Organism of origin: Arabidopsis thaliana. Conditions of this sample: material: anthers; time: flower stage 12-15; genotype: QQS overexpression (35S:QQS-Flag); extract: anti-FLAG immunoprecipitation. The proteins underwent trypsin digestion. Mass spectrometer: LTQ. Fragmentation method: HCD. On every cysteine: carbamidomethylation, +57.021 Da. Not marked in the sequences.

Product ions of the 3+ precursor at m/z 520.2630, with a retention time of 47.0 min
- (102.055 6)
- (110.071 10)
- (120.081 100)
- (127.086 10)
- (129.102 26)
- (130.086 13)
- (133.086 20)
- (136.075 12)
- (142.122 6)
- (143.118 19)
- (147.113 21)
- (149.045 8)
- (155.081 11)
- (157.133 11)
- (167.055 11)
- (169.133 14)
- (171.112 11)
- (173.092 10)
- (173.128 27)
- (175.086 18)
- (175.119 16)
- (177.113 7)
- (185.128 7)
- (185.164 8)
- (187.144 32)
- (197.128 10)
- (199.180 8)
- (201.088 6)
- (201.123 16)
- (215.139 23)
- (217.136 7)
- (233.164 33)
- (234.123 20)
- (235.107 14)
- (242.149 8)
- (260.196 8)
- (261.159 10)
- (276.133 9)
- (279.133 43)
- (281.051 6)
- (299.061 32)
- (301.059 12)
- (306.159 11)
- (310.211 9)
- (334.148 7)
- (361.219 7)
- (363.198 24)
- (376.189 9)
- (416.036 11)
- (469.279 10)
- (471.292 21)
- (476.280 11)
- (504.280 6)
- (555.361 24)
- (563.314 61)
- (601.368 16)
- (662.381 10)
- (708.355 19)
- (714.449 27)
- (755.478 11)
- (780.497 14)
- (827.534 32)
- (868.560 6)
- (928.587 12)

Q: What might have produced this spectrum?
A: FIDFSTDAVSLSTR (secure, 99%)

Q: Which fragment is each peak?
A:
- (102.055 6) ?
- (110.071 10) ?
- (120.081 100) Imm-F
- (127.086 10) ?
- (129.102 26) ?
- (130.086 13) ?
- (133.086 20) ?
- (136.075 12) ?
- (142.122 6) ?
- (143.118 19) ?
- (147.113 21) ?
- (149.045 8) ?
- (155.081 11) ?
- (157.133 11) ?
- (167.055 11) ?
- (169.133 14) ?
- (171.112 11) ?
- (173.092 10) ?
- (173.128 27) ?
- (175.086 18) ?
- (175.119 16) y1
- (177.113 7) ?
- (185.128 7) ?
- (185.164 8) ?
- (187.144 32) ?
- (197.128 10) ?
- (199.180 8) ?
- (201.088 6) ?
- (201.123 16) ?
- (215.139 23) ?
- (217.136 7) ?
- (233.164 33) a2
- (234.123 20) ?
- (235.107 14) ?
- (242.149 8) ?
- (260.196 8) ?
- (261.159 10) b2
- (276.133 9) ?
- (279.133 43) ?
- (281.051 6) ?
- (299.061 32) ?
- (301.059 12) ?
- (306.159 11) ?
- (310.211 9) ?
- (334.148 7) ?
- (361.219 7) ?
- (363.198 24) y3
- (376.189 9) b3
- (416.036 11) ?
- (469.279 10) ?
- (471.292 21) ?
- (476.280 11) y4
- (504.280 6) ?
- (555.361 24) ?
- (563.314 61) y5
- (601.368 16) ?
- (662.381 10) y6
- (708.355 19) ?
- (714.449 27) ?
- (755.478 11) ?
- (780.497 14) ?
- (827.534 32) ?
- (868.560 6) ?
- (928.587 12) ?

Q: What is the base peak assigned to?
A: The m/z 120.081 peak is Imm-F, meaning the immonium ion of phenylalanine.